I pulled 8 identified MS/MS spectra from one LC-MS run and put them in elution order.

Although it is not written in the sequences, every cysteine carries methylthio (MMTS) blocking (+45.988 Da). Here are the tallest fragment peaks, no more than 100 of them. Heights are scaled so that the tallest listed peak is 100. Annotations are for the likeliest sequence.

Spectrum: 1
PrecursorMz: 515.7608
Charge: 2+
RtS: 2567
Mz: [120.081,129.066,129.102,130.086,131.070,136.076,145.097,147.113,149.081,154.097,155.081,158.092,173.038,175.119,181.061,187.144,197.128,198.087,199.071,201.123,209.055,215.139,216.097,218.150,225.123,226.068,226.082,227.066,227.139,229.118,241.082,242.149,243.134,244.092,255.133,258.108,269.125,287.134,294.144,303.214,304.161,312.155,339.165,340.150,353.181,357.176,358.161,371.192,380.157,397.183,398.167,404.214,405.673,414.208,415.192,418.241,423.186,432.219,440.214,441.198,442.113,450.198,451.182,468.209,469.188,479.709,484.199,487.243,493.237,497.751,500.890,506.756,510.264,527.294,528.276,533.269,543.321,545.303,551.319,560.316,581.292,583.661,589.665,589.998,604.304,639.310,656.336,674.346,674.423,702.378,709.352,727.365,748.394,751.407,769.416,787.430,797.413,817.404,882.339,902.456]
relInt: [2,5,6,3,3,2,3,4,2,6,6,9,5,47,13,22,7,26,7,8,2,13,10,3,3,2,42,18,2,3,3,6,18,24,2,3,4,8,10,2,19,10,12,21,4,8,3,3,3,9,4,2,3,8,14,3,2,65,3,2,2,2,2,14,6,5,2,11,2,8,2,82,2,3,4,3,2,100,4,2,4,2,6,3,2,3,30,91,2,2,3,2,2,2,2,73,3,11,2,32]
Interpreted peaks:
175.119: y(1)
304.161: y(2)
432.219: y(3)
545.303: y(4)
674.346: y(5)
787.430: y(6)
902.456: y(7)
244.092: b(2)
357.176: b(3)
727.365: b(6)
158.092: y(1)-NH3
287.134: y(2)-NH3
414.208: y(3)-H2O
415.192: y(3)-NH3
527.294: y(4)-H2O
528.276: y(4)-NH3
656.336: y(5)-H2O
769.416: y(6)-H2O
226.082: b(2)-H2O
227.066: b(2)-NH3
339.165: b(3)-H2O
340.150: b(3)-NH3
468.209: b(4)-H2O
469.188: b(4)-NH3
581.292: b(5)-H2O
709.352: b(6)-H2O
216.097: a(2)
506.756: parent-H2O(2+)
201.123: internal DL-CO
215.139: internal LE-CO
225.123: internal LE-H2O
229.118: internal DL
242.149: internal IQ
243.134: internal LE
258.108: internal QE
353.181: internal EIQ-H2O
358.161: internal DLE
371.192: internal EIQ
Proposed sequence: QDLEIQER (confident, 99%)
Monoisotopic mass: 1029.5091 Da | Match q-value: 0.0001 | Measured neutral mass: 1029.507 Da

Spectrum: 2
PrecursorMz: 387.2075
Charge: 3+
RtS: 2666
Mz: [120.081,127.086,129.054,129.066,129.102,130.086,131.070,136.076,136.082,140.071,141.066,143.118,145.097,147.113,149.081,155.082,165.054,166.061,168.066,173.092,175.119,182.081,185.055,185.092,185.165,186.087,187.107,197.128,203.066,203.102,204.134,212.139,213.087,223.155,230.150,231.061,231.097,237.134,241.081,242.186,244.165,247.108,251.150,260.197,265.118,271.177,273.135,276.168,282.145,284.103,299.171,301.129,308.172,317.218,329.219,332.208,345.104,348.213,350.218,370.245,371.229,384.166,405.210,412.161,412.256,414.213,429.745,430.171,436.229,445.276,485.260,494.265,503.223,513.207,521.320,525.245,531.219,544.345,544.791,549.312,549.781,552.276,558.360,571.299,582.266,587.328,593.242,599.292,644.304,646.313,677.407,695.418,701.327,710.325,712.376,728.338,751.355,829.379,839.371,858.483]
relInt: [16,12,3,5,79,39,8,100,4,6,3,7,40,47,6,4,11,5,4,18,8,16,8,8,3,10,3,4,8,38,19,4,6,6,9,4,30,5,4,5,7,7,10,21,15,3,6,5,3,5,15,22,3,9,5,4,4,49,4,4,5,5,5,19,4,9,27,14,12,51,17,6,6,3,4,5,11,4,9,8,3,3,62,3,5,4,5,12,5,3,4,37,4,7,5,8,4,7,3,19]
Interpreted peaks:
147.113: y(1)
260.197: y(2)
445.276: y(4)
558.360: y(5)
695.418: y(6)
348.213: y(6)(2+)
858.483: y(7)
429.745: y(7)(2+)
494.265: y(8)(2+)
544.791: y(9)(2+)
173.092: b(2)
129.102: y(1)-H2O
130.086: y(1)-NH3
242.186: y(2)-H2O
370.245: y(3)-H2O
371.229: y(3)-NH3
485.260: y(8)-H2O(2+)
155.082: b(2)-H2O
145.097: a(2)
186.087: internal GQ
203.102: internal TE-CO
213.087: internal TE-H2O
223.155: internal HL-CO
231.097: internal TE
251.150: internal HL
273.135: internal YH-CO
299.171: internal LGQ
301.129: internal YH
308.172: internal HLG
412.161: internal EYH-H2O
412.256: internal LGQL
414.213: internal YHL
430.171: internal EYH
436.229: internal HLGQ
531.219: internal TEYH
136.076: immonium Y
Proposed sequence: ATEYHLGQLK (confident, 99%)
Monoisotopic mass: 1158.6033 Da | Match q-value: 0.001 | Measured neutral mass: 1158.601 Da

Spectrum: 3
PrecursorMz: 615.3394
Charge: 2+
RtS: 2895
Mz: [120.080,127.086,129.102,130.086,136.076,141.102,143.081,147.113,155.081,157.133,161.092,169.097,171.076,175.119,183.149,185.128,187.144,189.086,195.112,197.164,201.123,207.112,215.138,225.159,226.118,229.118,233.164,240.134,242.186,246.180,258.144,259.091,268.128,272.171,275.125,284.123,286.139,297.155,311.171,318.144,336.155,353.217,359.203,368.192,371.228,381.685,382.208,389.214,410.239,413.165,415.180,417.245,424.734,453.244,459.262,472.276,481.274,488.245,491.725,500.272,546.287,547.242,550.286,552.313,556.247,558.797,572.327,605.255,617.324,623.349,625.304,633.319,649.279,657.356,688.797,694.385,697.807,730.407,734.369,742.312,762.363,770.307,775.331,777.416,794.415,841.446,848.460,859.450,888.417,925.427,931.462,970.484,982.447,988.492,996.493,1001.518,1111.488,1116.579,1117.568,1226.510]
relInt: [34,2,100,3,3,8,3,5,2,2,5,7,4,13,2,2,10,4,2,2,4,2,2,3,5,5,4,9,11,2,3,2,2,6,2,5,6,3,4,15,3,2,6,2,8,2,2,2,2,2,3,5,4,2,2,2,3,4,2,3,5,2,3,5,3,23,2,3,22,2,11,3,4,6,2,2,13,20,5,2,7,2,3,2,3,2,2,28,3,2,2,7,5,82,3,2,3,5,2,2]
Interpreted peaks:
175.119: y(1)
417.245: y(3)
546.287: y(4)
617.324: y(5)
730.407: y(6)
859.450: y(7)
988.492: y(8)
1116.579: y(9)
558.797: y(9)(2+)
242.186: b(2)
371.228: b(3)
500.272: b(4)
841.446: y(7)-H2O
970.484: y(8)-H2O
550.286: y(9)-NH3(2+)
225.159: b(2)-NH3
353.217: b(3)-H2O
472.276: a(4)
Proposed sequence: LKEEIAEIER (confident, 99%)
Monoisotopic mass: 1228.6663 Da | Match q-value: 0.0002 | Measured neutral mass: 1228.664 Da
Another precursor seems to contribute: TSFLPADEGYHHESPR/3 at m/z 614.95, with b(2) 189.086, y(2) 272.171, b(3) 336.155, y(3) 359.203, y(4) 488.245, y(5) 625.304, y(6) 762.363, y(7) 925.427, y(8) 982.447, y(9) 1111.488, y(10) 1226.510

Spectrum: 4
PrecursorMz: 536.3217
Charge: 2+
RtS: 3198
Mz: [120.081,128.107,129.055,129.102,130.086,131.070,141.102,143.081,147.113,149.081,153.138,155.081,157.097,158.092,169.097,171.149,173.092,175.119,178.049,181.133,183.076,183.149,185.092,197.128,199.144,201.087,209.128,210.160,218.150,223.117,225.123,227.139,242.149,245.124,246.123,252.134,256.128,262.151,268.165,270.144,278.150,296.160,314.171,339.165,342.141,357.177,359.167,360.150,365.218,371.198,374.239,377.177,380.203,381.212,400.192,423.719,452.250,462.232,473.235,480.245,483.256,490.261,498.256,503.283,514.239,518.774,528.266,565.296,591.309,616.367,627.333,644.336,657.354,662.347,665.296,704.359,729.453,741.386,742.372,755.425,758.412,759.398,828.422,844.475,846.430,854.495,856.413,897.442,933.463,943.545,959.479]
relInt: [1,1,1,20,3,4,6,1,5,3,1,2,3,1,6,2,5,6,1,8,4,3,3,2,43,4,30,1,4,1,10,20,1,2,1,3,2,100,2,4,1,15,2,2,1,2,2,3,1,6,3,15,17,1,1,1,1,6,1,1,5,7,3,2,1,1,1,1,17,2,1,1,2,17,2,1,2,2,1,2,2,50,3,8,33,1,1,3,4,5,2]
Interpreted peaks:
147.113: y(1)
218.150: y(2)
374.239: y(4)
503.283: y(5)
616.367: y(6)
729.453: y(7)
844.475: y(8)
943.545: y(9)
755.425: b(7)
854.495: b(8)
129.102: y(1)-H2O
130.086: y(1)-NH3
210.160: b(2)-H2O
Proposed sequence: KVDILEGVAK (fairly confident, 90%)
Monoisotopic mass: 1070.6336 Da | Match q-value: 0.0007 | Measured neutral mass: 1070.629 Da

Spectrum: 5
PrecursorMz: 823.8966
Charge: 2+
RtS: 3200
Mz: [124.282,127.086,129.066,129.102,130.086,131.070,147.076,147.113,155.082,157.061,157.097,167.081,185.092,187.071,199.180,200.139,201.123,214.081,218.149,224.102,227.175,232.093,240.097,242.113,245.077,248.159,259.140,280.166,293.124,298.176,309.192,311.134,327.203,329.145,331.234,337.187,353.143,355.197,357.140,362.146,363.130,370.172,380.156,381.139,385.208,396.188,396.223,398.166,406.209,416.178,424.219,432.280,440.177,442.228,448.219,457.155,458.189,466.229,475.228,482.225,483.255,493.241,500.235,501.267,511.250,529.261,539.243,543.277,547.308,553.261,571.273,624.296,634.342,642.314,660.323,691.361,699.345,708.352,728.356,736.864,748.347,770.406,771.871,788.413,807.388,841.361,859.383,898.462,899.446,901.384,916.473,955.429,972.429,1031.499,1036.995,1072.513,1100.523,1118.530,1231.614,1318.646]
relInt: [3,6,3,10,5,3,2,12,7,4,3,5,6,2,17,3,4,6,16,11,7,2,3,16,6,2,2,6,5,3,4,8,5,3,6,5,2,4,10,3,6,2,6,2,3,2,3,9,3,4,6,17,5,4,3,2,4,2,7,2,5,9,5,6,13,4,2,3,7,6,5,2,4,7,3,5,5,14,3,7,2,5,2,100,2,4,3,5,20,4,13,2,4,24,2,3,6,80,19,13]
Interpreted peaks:
147.113: y(1)
218.149: y(2)
331.234: y(3)
432.280: y(4)
547.308: y(5)
634.342: y(6)
691.361: y(7)
788.413: y(8)
916.473: y(9)
1031.499: y(10)
1118.530: y(11)
1231.614: y(12)
1318.646: y(13)
708.352: y(14)(2+)
736.864: y(15)(2+)
232.093: b(3)
329.145: b(4)
416.178: b(5)
529.261: b(6)
859.383: b(9)
129.102: y(1)-H2O
130.086: y(1)-NH3
200.139: y(2)-H2O
201.123: y(2)-NH3
770.406: y(8)-H2O
898.462: y(9)-H2O
899.446: y(9)-NH3
1100.523: y(11)-H2O
699.345: y(14)-H2O(2+)
728.356: y(15)-NH3(2+)
771.871: y(16)-NH3(2+)
157.061: b(2)-H2O
214.081: b(3)-H2O
311.134: b(4)-H2O
398.166: b(5)-H2O
511.250: b(6)-H2O
841.361: b(9)-H2O
147.076: a(2)
501.267: a(6)
127.086: internal GP-CO
155.082: internal GP
157.097: internal PS-CO
167.081: internal PS-H2O
185.092: internal PS
224.102: internal SGP-H2O
242.113: internal SGP
280.166: internal PSL-H2O
298.176: internal PSL
355.197: internal GPSL
357.140: internal PGSD
370.172: internal QPGS
385.208: internal PSLS
458.189: internal PGSDT
500.235: internal PSLSD
571.273: internal PGSDTL
Proposed sequence: SSGPSLSDQPGSDTLAK (confident, 99%)
Monoisotopic mass: 1645.7795 Da | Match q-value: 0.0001 | Measured neutral mass: 1645.779 Da

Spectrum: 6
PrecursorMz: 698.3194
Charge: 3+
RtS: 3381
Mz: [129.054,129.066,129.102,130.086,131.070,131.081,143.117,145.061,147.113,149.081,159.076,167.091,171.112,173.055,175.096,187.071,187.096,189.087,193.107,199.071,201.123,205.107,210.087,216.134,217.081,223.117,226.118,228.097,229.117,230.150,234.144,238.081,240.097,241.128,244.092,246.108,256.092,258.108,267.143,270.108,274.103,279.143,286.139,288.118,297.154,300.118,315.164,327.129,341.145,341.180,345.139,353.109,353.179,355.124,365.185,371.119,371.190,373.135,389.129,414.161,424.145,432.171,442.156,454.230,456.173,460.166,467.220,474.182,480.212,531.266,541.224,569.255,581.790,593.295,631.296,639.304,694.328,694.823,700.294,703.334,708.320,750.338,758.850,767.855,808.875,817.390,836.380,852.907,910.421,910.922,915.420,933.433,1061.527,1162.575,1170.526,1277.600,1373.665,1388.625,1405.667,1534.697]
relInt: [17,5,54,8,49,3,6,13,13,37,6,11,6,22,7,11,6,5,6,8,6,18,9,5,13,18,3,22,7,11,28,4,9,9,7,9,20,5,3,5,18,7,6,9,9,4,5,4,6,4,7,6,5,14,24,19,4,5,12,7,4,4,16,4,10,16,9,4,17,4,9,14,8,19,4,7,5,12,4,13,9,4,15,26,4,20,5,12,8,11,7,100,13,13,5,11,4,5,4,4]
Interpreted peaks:
147.113: y(1)
234.144: y(2)
365.185: y(3)
480.212: y(4)
593.295: y(5)
297.154: y(5)(2+)
708.320: y(6)
836.380: y(7)
933.433: y(8)
467.220: y(8)(2+)
1061.527: y(9)
531.266: y(9)(2+)
1162.575: y(10)
581.790: y(10)(2+)
1277.600: y(11)
639.304: y(11)(2+)
1405.667: y(12)
703.334: y(12)(2+)
1534.697: y(13)
767.855: y(13)(2+)
817.390: y(14)(2+)
852.907: y(15)(2+)
910.421: y(16)(2+)
173.055: b(2)
274.103: b(3)
389.129: b(4)
460.166: b(5)
129.102: y(1)-H2O
130.086: y(1)-NH3
216.134: y(2)-H2O
915.420: y(8)-H2O
1388.625: y(12)-NH3
694.328: y(12)-H2O(2+)
694.823: y(12)-NH3(2+)
758.850: y(13)-H2O(2+)
808.875: y(14)-NH3(2+)
256.092: b(3)-H2O
371.119: b(4)-H2O
442.156: b(5)-H2O
541.224: b(6)-H2O
145.061: a(2)
246.108: a(3)
432.171: a(5)
131.081: internal GT-CO
143.117: internal AV-CO
159.076: internal GT
171.112: internal AV
187.071: internal DA
189.087: internal TD-CO
199.071: internal TD-H2O
201.123: internal VE-CO
217.081: internal TD
226.118: internal PQ
229.117: internal VE
230.150: internal TK
240.097: internal EQ-H2O
244.092: internal QD
258.108: internal EQ
270.108: internal TDA-H2O
286.139: internal DAV
288.118: internal TDA
327.129: internal QDT-H2O
341.145: internal PQD
345.139: internal QDT
355.124: internal EQD-H2O
373.135: internal EQD
454.230: internal PQDI
474.182: internal EQDT
569.255: internal PQDID
700.294: internal PQDIDM
910.922: y(16)(2+) 13C
Proposed sequence: DGTDAVEQDTKPQDIDMSK (fairly confident, 90%)
Monoisotopic mass: 2091.9266 Da | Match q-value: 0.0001 | Measured neutral mass: 2091.936 Da

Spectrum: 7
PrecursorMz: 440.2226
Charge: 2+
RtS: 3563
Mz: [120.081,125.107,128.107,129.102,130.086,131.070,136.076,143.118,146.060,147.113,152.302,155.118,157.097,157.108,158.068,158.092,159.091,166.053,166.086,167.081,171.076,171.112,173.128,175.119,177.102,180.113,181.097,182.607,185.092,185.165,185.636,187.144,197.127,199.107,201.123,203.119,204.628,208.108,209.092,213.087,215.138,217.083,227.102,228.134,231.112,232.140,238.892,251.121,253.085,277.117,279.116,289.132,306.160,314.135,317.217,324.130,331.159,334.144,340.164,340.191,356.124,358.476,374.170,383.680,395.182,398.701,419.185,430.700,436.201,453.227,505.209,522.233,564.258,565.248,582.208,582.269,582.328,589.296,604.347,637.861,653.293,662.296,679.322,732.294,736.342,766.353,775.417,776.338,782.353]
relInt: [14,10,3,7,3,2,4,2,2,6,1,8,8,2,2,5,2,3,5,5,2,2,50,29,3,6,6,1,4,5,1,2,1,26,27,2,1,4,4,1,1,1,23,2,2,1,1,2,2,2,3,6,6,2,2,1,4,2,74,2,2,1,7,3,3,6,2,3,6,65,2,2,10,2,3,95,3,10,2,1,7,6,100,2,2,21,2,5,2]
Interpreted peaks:
175.119: y(1)
306.160: y(2)
453.227: y(3)
582.269: y(4)
679.322: y(5)
340.164: y(5)(2+)
766.353: y(6)
383.680: y(6)(2+)
201.123: b(2)
157.108: y(1)-H2O
158.092: y(1)-NH3
289.132: y(2)-NH3
436.201: y(3)-NH3
564.258: y(4)-H2O
565.248: y(4)-NH3
662.296: y(5)-NH3
331.159: y(5)-H2O(2+)
173.128: a(2)
157.097: internal SP-CO
167.081: internal SP-H2O
185.092: internal SP
199.107: internal PE-CO
209.092: internal PE-H2O
227.102: internal PE
251.121: internal FM-CO
277.117: internal EF
279.116: internal FM
314.135: internal SPE
374.170: internal PEF
505.209: internal PEFM
120.081: immonium F
Proposed sequence: LSPEFMR (confident, 99%)
Monoisotopic mass: 878.4320 Da | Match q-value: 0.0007 | Measured neutral mass: 878.431 Da

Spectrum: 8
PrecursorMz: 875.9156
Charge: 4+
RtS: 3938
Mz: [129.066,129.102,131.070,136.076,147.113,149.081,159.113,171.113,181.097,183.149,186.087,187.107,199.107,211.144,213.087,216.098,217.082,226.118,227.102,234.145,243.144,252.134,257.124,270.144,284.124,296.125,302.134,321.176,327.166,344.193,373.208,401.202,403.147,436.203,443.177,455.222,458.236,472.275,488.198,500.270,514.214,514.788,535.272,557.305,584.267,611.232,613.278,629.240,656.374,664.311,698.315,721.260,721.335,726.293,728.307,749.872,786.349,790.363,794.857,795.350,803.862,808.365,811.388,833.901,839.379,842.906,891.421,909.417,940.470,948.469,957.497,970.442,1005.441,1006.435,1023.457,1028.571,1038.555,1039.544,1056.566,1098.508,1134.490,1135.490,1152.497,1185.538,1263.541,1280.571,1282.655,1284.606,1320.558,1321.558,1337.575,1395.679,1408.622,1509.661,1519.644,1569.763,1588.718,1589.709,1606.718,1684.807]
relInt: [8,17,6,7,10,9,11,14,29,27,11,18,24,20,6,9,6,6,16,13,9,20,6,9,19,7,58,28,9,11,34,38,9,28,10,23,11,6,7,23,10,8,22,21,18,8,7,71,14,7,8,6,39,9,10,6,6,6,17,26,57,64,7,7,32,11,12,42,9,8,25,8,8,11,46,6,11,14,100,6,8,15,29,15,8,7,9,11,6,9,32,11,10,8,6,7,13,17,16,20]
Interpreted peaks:
147.113: y(1)
234.145: y(2)
321.176: y(3)
436.203: y(4)
535.272: y(5)
664.311: y(6)
721.335: y(7)
808.365: y(8)
909.417: y(9)
1023.457: y(10)
1152.497: y(11)
1280.571: y(12)
1337.575: y(13)
1408.622: y(14)
1509.661: y(15)
1606.718: y(16)
803.862: y(16)(2+)
187.107: b(2)
302.134: b(3)
401.202: b(4)
500.270: b(5)
957.497: b(9)
1056.566: b(10)
1282.655: b(12)
749.872: b(14)(2+)
1569.763: b(15)
1684.807: b(16)
842.906: b(16)(2+)
891.421: b(17)(2+)
129.102: y(1)-H2O
790.363: y(8)-H2O
1005.441: y(10)-H2O
1006.435: y(10)-NH3
1134.490: y(11)-H2O
1263.541: y(12)-NH3
1320.558: y(13)-NH3
1588.718: y(16)-H2O
794.857: y(16)-H2O(2+)
795.350: y(16)-NH3(2+)
284.124: b(3)-H2O
811.388: b(8)-H2O
940.470: b(9)-NH3
1038.555: b(10)-H2O
1039.544: b(10)-NH3
833.901: b(16)-H2O(2+)
159.113: a(2)
373.208: a(4)
472.275: a(5)
1028.571: a(10)
129.066: internal AG
171.113: internal PT-CO
181.097: internal PT-H2O
183.149: internal PL-CO
186.087: internal GQ
199.107: internal PT
211.144: internal PL
213.087: internal DP
216.098: internal SQ
217.082: internal ES
227.102: internal PE
243.144: internal NK
252.134: internal PTA-H2O
257.124: internal AGQ
270.144: internal PTA
327.166: internal PTAG
403.147: internal SEAD
443.177: internal PESE
455.222: internal PTAGQ
458.236: internal SQNK
514.214: internal PESEA
584.267: internal PTAGQE
629.240: internal PESEAD
1321.558: y(13)-NH3 13C
1589.709: y(16)-H2O 13C
Proposed sequence: VSDVVSQNKVPESEADPLPTAGQENTSGEVDSSK (confident, 99%)
Monoisotopic mass: 3499.6438 Da | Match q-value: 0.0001 | Measured neutral mass: 3499.633 Da

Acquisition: Biological source: Marchantia polymorpha. The digest was prepared with trypsin. Mass spectrometer: Orbitrap Exploris 480. Fragmentation method: HCD.